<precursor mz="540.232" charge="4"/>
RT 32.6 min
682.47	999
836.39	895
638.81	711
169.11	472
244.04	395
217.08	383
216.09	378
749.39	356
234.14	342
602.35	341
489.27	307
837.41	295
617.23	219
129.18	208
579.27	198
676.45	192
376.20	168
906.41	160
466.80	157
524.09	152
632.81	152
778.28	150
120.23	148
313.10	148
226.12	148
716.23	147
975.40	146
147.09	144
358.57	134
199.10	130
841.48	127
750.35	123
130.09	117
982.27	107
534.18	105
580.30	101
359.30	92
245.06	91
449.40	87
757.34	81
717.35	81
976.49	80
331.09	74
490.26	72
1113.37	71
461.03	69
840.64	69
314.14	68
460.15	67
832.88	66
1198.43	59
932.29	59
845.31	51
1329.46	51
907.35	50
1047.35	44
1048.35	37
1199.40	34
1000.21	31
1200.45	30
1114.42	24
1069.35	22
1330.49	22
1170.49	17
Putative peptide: LMDRFDFGEDSEHSEESK
Conf.: 99%
Formula: C90H132N24O36S; Matched intensity: 45%; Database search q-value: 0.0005; Neutral mass: 2156.899 Da; Residues the ladder does not order: D3-D6, S14-E16
Ion assignments:
mz,ion
120.23,immonium F
129.18,y1-18
147.09,y1
216.09,y2-18
217.08,a2
234.14,y2
358.57,y6^2
461.03,y12^3
466.80,y8^2
524.09,y9^2
579.27,y5
580.30,y5 isotope
617.23,y11^2
638.81,y16^3
682.47,y17^3
716.23,y6
717.35,y6 isotope
778.28,b6
845.31,y7
932.29,y8
982.27,b8
1047.35,y9
1048.35,y9 isotope

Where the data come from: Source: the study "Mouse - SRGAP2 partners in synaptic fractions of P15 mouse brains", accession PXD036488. The sample was obtained from Mus musculus. Recorded for this sample: strain: Swiss; material: brain synaptic membrane fraction; time: postnatal day 15; extract: co-immunoprecipitation, on-bead tryptic digest. Digested with trypsin. Mass spectrometer Orbitrap Fusion, fragmentation HCD. Expect fragment mass errors of up to 0.5 m/z.